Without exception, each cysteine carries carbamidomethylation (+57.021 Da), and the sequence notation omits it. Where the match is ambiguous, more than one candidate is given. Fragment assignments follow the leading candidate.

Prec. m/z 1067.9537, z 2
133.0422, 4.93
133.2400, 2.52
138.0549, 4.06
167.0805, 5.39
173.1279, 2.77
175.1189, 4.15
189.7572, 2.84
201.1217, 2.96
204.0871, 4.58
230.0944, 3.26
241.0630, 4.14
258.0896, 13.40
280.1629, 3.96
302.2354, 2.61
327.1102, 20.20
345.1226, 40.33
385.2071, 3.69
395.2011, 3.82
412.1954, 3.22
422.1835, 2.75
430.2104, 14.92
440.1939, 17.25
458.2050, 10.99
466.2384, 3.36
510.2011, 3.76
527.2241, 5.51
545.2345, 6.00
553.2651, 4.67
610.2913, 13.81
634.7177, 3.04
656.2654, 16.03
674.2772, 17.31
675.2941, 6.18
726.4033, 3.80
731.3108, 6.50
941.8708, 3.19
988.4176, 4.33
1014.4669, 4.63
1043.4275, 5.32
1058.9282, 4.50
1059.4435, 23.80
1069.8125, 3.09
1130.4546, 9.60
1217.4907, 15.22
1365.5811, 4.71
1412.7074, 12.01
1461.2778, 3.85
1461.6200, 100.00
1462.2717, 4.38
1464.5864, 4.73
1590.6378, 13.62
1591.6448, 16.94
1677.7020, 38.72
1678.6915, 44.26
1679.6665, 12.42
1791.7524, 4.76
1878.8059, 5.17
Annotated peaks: 175.12 y1 +R | 395.20 y3 +GY | 466.24 y4 +A | 553.27 y5 +S | 610.29 y6 +G | 1043.43 y9 +CCI | 1130.45 y10 +S | 1217.49 y11 +S | 1461.62 y13 +PF | 731.31 y13^2 | 1590.64 y14 +E | 1677.70 y15 +S | 258.09 b2 +CP | 345.12 b3 +S | 458.21 b4 +L | 545.23 b5 +S | 674.28 b6 +E | 327.11 b3-H2O | 440.19 b4-H2O | 527.22 b5-H2O | 656.27 b6-H2O | 133.04 a1 | 230.09 a2 | 430.21 a4 | 1058.93 precursor-H2O^2 | 1059.44 precursor-NH3^2 | 173.13 int SL-CO | 201.12 int SL | 385.21 int PSLS | 1591.64 y14 isotope | 1678.69 y15 isotope
Leading candidate: CPSLSEPFSSCCIGSAGYR
Match confidence: near certain
Modified residues: only the fixed ones | Chemical formula: C88H135N25O31S3 | Precursor error: +0.5 ppm | Matched intensity: 80% | From protein: Neurobeachin-like protein 2 (NBEAL2, Q6ZNJ1) | Precursor neutral mass: 2133.893 Da

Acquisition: Sampled organism(s): Homo sapiens. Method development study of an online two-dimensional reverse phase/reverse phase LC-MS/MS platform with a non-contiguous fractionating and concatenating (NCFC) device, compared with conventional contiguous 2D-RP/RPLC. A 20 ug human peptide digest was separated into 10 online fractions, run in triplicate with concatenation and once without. Conditions of this sample: fraction: 07. Digestion: trypsin. Spectra were acquired by HCD fragmentation.